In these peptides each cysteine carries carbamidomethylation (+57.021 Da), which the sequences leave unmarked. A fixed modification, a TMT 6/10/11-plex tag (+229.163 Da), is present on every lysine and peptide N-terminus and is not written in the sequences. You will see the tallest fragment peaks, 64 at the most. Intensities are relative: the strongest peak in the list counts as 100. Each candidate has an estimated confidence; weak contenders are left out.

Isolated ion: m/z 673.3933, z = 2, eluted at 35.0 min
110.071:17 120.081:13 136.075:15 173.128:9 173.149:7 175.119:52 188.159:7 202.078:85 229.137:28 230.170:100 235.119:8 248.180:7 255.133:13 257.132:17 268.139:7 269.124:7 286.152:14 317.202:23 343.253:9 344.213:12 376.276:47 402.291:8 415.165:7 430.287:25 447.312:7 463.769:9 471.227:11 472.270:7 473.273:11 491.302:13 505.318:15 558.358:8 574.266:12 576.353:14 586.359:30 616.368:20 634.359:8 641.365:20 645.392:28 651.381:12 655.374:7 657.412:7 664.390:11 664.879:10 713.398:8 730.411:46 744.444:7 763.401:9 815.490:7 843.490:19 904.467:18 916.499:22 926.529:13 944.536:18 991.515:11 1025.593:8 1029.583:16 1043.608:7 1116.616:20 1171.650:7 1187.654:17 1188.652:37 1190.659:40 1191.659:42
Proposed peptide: SLWNLTVQR
Match probability: 99%
Elemental formula: C58[13C]4H101N16[15N]O16
Theoretical neutral mass: 1344.7717 Da
Matched intensity: 36%
Backbone bonds with an ion: 8 of 8
Neutral mass: 1344.772 Da
Residues whose order the peaks leave open: none
Interpreted peaks:
175.119: y1
916.499: y7
1029.583: y8
317.202: b1
430.287: b2
616.368: b3
730.411: b4
843.490: b5
944.536: b6
1043.608: b7
286.152: y2-NH3
713.398: y6-NH3
926.529: b6-H2O
1025.593: b7-H2O
402.291: a2
664.390: precursor-H2O^2+
664.879: precursor-NH3^2+
230.170: cleaved tag

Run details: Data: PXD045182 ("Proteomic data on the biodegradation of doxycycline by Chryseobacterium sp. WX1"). The analysed material came from Chryseobacterium sp. P567. Experimental condition: strain: WX1; material: cells; time: 24 h; medium: doxycycline degradation medium. The digest was prepared with trypsin. For these measurements the instrument was Orbitrap Exploris 480 and fragmentation was done by HCD.